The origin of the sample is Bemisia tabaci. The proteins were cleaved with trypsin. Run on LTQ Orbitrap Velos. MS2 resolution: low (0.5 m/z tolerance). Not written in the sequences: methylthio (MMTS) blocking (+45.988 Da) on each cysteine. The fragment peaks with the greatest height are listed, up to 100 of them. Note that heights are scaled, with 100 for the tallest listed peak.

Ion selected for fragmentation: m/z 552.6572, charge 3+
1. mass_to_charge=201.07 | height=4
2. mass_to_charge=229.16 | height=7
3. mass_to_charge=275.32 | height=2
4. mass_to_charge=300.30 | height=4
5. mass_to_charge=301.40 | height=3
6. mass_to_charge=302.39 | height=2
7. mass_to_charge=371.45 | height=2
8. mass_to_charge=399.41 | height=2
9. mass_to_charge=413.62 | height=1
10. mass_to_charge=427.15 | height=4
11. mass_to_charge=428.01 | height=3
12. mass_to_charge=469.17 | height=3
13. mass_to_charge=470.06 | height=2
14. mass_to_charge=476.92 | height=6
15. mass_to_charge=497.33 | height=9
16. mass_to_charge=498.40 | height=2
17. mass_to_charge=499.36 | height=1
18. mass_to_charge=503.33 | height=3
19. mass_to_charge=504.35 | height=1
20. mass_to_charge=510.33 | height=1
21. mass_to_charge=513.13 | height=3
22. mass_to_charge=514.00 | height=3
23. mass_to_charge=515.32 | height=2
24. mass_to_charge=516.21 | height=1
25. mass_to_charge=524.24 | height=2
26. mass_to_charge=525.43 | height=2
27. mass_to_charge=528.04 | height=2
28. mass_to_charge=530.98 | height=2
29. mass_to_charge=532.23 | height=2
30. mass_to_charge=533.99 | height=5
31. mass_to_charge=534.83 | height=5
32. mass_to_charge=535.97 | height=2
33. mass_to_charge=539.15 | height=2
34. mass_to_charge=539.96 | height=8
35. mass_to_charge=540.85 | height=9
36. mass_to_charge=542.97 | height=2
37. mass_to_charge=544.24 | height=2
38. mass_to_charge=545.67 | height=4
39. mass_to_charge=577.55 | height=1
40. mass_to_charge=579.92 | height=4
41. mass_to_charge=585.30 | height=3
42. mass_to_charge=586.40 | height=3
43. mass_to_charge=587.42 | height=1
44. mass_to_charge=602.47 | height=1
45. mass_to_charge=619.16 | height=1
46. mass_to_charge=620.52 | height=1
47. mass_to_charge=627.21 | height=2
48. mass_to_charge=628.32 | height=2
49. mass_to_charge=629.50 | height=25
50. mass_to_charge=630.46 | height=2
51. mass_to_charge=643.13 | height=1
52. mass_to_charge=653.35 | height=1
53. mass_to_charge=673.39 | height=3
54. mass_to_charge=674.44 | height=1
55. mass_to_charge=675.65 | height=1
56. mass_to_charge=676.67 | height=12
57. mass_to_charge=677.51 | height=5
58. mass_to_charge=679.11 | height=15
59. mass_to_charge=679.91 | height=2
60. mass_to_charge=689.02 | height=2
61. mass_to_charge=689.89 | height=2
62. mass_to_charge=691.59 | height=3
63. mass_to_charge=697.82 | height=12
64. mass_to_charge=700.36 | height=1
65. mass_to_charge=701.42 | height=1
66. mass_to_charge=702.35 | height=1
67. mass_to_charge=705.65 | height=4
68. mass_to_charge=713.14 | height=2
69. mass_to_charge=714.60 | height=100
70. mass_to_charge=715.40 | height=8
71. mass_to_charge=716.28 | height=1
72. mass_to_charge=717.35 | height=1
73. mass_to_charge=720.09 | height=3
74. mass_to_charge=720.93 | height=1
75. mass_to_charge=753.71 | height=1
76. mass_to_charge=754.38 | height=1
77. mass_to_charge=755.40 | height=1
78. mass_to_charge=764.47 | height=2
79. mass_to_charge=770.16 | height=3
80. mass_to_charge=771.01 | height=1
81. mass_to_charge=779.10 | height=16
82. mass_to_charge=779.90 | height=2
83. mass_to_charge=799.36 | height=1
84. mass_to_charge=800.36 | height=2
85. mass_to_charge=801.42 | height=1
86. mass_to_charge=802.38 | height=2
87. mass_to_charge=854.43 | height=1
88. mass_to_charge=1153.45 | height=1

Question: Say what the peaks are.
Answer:
y4: 503.33
y6 +AV: 673.39
y10^2: 579.92
y11^2 +V: 629.50
y12^2 +V: 679.11
y13^2 +A: 714.60
y14^2 +E: 779.10
b2 +VE: 229.16
b3 +A: 300.30
b4 +V: 399.41
b13^2: 691.59
y5-17: 585.30
a2: 201.07
y4 M+1: 504.35
y6 M+1: 674.44

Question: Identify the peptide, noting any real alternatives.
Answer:
1) VEAVVEKVEAVVEKK, probability 99%